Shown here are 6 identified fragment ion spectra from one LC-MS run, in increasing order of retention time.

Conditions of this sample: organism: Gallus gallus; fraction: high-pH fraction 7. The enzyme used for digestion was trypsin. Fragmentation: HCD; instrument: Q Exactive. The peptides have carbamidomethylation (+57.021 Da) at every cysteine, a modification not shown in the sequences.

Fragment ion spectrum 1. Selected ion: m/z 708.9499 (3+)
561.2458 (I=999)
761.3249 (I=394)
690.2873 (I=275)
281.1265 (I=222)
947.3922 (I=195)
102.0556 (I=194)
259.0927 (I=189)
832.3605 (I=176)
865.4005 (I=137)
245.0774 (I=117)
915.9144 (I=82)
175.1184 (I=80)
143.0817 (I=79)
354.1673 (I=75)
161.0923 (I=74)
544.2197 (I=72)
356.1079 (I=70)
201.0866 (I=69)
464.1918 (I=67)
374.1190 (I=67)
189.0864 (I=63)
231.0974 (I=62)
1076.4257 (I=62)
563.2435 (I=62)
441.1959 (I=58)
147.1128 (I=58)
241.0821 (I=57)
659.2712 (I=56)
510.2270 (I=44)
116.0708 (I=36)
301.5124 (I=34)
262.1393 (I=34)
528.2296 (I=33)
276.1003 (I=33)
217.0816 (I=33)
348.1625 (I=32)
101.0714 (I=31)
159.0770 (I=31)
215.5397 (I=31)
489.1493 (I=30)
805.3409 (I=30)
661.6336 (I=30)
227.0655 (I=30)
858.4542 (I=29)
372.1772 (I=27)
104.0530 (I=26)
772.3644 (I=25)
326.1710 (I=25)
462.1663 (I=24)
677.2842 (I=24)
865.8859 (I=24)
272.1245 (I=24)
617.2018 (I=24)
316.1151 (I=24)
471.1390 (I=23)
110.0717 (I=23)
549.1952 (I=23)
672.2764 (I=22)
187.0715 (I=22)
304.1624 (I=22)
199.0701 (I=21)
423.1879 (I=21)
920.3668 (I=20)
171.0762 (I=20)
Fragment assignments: 175.12 is y_1 +R | 304.16 is y_2 +E | 464.19 is y_3 +C | 561.25 is y_4 +P | 281.13 is y_4(2+) | 690.29 is y_5 +E | 761.32 is y_6 +A | 832.36 is y_7 +A | 947.39 is y_8 +D | 1076.43 is y_9 +E | 259.09 is b_2 +EE | 372.18 is b_3 +L | 677.28 is b_6 +SSM | 805.34 is b_7 +Q | 920.37 is b_8 +D | 544.22 is y_4-17 | 272.12 is y_4-18(2+) | 672.28 is y_5-18 | 241.08 is b_2-18 | 354.17 is b_3-18 | 441.20 is b_4-18 | 528.23 is b_5-18 | 659.27 is b_6-18 | 102.06 is a_1 | 231.10 is a_2 | 143.08 is internal AA | 159.08 is internal DA-28 | 187.07 is internal DA | 201.09 is internal AE | 217.08 is internal DE-28 | 227.07 is internal DE-18 | 245.08 is internal DE | 316.12 is internal EDA | 356.11 is internal DEE-18 | 374.12 is internal DEE | 462.17 is internal SMQD | 489.15 is internal DEED | 101.07 is imm(Q) | 104.05 is imm(M)
Hits: {"EELSSMQDEEDAAEPCER": 0.99}
Modified residues: only the fixed ones; Bonds covered: 14 of 17; Order taken from the database: S4-M6

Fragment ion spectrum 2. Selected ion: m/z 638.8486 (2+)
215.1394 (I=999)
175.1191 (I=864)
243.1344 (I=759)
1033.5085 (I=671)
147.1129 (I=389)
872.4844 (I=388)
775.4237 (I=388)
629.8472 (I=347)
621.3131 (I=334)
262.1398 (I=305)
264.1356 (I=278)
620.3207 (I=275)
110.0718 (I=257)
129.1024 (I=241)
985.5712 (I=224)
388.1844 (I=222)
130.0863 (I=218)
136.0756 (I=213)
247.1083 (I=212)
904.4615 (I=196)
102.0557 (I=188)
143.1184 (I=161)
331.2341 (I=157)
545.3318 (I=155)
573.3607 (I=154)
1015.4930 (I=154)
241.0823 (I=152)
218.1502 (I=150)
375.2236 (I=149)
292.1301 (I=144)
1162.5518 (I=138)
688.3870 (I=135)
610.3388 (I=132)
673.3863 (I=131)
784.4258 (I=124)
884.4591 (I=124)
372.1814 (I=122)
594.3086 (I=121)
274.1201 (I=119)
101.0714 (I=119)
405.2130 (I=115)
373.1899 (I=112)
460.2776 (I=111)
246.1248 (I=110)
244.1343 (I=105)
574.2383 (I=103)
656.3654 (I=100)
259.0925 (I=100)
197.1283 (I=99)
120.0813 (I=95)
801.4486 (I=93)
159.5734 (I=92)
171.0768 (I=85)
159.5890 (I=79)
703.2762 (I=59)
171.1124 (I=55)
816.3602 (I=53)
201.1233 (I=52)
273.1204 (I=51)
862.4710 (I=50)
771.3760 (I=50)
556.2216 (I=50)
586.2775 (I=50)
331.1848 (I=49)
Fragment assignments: 147.11 is y_1 +K | 262.14 is y_2 +D | 375.22 is y_3 +I | 545.33 is y_5 +GI | 673.39 is y_6 +Q | 801.45 is y_7 +Q | 872.48 is y_8 +A | 985.57 is y_9 +L | 292.13 is b_2 +QY | 405.21 is b_3 +L | 129.10 is y_1-18 | 130.09 is y_1-17 | 656.37 is y_6-17 | 784.43 is y_7-17 | 274.12 is b_2-18 | 388.18 is b_3-17 | 771.38 is b_7-18 | 884.46 is b_8-18 | 101.07 is a_1 | 264.14 is a_2 | 629.85 is prec-18(2+) | 136.08 is imm(Y)
Hits: {"QYLAQQGIIDK": 0.99}
Modified residues: none; Bonds covered: 8 of 10; Order taken from the database: Q1-Y2, G7-I8

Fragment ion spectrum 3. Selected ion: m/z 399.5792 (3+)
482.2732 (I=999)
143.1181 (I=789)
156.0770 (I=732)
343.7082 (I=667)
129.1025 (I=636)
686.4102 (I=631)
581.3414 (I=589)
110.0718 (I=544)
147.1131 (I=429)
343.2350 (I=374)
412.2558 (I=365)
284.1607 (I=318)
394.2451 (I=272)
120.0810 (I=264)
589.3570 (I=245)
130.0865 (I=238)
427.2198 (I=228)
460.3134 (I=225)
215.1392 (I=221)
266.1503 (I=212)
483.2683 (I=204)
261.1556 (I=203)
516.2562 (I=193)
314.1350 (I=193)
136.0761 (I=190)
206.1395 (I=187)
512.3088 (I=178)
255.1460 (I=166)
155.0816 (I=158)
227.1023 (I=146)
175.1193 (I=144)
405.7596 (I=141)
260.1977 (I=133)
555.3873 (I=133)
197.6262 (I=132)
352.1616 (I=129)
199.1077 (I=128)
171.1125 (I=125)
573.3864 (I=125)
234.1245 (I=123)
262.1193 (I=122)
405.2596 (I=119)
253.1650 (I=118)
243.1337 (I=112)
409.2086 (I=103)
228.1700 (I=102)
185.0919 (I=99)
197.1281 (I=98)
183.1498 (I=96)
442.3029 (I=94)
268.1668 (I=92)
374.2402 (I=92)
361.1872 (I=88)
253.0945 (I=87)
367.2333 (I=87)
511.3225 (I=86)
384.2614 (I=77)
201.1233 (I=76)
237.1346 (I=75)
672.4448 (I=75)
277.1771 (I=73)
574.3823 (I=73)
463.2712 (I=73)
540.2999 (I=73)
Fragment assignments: 147.11 is y_1 +K | 260.20 is y_2 +L | 460.31 is y_4 +SL | 589.36 is y_5 +E | 686.41 is y_6 +P | 343.71 is y_6(2+) | 228.17 is b_2 +KV | 412.26 is b_4 +PS | 511.32 is b_5 +V | 129.10 is y_1-18 | 130.09 is y_1-17 | 442.30 is y_4-18 | 394.25 is b_4-18 | 197.63 is b_4-18(2+) | 384.26 is a_4 | 266.15 is internal VPS-18 | 284.16 is internal VPS | 314.14 is internal PES | 427.22 is internal PESL | 540.30 is internal PESLL
Hits: {"KVPSVPESLLK": 0.99}
Modified residues: none; Bonds covered: 7 of 10; Order taken from the database: K1-V2, P3-S4, S8-L9

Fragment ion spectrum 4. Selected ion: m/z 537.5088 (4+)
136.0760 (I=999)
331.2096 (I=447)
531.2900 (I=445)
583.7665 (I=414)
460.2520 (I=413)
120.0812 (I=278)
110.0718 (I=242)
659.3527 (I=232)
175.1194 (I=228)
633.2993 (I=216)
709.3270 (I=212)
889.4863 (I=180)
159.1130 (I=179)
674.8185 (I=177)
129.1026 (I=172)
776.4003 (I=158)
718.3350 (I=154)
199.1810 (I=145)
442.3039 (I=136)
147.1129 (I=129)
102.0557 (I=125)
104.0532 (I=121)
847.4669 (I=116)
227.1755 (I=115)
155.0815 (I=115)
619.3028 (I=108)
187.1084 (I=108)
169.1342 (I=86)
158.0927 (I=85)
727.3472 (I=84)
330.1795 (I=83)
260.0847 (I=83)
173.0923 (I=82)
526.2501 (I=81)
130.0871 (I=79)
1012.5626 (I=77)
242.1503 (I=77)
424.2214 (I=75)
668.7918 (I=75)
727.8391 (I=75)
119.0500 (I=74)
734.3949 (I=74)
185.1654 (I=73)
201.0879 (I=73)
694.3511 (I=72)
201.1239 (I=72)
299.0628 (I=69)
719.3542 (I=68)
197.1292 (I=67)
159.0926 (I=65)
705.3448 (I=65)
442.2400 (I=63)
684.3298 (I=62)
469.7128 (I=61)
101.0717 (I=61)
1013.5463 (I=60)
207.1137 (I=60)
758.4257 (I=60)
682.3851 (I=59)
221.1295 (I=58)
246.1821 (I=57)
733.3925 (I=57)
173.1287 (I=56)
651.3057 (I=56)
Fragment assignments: 175.12 is y_1 +R | 331.21 is y_3 +GV | 460.25 is y_4 +E | 531.29 is y_5 +A | 694.35 is y_6 +Y | 260.08 is b_3 +SGD | 469.71 is b_9(2+) | 526.25 is b_10(2+) +L | 583.77 is b_11(2+) +D | 633.30 is b_12(2+) +V | 727.35 is b_14(2+) +TS | 158.09 is y_1-17 | 442.24 is y_4-18 | 674.82 is b_13-18(2+) | 718.34 is b_14-18(2+) | 173.09 is internal AE-28 | 173.13 is internal VT-28 | 201.09 is internal AE | 201.12 is internal VT | 102.06 is imm(E) | 110.07 is imm(H) | 120.08 is imm(F) | 136.08 is imm(Y)
Hits: {"SGDVHFGTHLDVTSYAEGVR": 0.99}
Modified residues: none; Bonds covered: 10 of 19; Order taken from the database: S1-D3, V4-H9, T13-S14, G18-V19

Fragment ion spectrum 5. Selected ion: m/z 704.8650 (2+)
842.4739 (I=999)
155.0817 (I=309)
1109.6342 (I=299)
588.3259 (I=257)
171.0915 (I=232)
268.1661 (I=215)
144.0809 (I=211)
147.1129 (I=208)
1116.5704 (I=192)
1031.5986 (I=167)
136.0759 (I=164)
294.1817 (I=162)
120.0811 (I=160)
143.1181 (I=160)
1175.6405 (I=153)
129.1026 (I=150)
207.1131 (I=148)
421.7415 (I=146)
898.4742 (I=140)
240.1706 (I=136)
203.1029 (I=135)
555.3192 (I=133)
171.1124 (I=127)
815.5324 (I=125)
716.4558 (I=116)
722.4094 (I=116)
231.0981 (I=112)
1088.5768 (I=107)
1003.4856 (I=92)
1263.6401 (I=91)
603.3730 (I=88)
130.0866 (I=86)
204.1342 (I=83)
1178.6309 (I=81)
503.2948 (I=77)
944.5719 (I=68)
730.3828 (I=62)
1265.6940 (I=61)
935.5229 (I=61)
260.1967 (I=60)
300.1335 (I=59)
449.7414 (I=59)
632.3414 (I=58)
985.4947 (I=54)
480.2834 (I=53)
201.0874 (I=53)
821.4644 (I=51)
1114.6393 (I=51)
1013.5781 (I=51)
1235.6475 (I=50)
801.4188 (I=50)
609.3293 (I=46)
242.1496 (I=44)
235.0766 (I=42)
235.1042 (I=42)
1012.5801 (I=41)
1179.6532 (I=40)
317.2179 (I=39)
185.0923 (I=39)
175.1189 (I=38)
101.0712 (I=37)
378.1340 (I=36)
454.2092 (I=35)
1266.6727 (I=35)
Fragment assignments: 147.11 is y_1 +K | 260.20 is y_2 +L | 603.37 is y_5 +TEI | 716.46 is y_6 +L | 815.53 is y_7 +V | 944.57 is y_8 +E | 1031.60 is y_9 +S | 1178.63 is y_10 +M[Oxidation] | 231.10 is b_2 +TE | 378.13 is b_3 +M[Oxidation] | 129.10 is y_1-18 | 130.09 is y_1-17 | 1114.64 is y_10-64 | 203.10 is a_2
Hits: {"TEM[Oxidation]SEVLTEILK": 0.99}
Modified residues: oxidation on M3; Bonds covered: 8 of 11; Order taken from the database: T1-E2, T8-I10
Probable second peptide in the scan: AVAEAGCYTQQNVLEYLGK/3 at m/z 705.35, with 171.11 is b_2 | 204.13 is y_2 | 242.15 is b_3 | 317.22 is y_3 | 480.28 is y_4 | 609.33 is y_5 | 722.41 is y_6 | 935.52 is y_8

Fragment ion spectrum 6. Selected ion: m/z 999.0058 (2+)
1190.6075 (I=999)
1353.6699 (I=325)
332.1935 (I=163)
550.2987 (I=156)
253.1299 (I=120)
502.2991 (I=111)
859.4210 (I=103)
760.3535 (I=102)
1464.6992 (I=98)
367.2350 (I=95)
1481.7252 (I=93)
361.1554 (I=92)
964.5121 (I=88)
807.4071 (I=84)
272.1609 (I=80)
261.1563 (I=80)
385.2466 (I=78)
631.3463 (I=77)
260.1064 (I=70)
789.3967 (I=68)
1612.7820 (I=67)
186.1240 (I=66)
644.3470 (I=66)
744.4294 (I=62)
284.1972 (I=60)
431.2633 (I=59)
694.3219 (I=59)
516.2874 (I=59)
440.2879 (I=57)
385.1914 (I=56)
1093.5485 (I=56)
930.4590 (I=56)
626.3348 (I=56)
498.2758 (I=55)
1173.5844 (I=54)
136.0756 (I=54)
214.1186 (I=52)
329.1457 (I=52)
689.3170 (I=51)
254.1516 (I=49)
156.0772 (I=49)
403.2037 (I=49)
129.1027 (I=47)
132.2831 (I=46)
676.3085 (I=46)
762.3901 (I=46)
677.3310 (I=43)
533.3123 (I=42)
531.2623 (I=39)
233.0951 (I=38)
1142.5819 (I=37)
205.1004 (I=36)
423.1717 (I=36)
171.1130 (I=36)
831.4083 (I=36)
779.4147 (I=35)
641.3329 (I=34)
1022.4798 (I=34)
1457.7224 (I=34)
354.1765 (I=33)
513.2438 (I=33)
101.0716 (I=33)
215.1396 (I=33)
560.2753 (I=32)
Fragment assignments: 261.16 is y_2 +NK | 332.19 is y_3 +A | 431.26 is y_4 +V | 502.30 is y_5 +A | 631.35 is y_6 +E | 744.43 is y_7 +L | 964.51 is y_9 +GY | 1093.55 is y_10 +E | 1190.61 is y_11 +P | 1353.67 is y_12 +Y | 677.33 is y_12(2+) | 1481.73 is y_13 +Q | 1612.78 is y_14 +M | 171.11 is b_2 +LG | 284.20 is b_3 +L | 385.25 is b_4 +T | 516.29 is b_5 +M | 644.35 is b_6 +Q | 807.41 is b_7 +Y | 129.10 is y_1-18 | 1173.58 is y_11-17 | 1464.70 is y_13-17 | 367.24 is b_4-18 | 498.28 is b_5-18 | 626.33 is b_6-18 | 789.40 is b_7-18 | 779.41 is a_7 | 205.10 is internal TM-28 | 215.14 is internal LT | 233.10 is internal TM | 254.15 is internal GLT-18 | 260.11 is internal MQ | 272.16 is internal GLT | 361.16 is internal TMQ | 403.20 is internal GLTM | 423.17 is internal MQY | 560.28 is internal PEGYL | 689.32 is internal PEGYLE | 101.07 is imm(Q) | 136.08 is imm(Y)
Hits: {"LGLTMQYPEGYLEAVANK": 0.99}
Modified residues: none; Bonds covered: 14 of 17; Order taken from the database: L1-G2, G10-Y11, N17-K18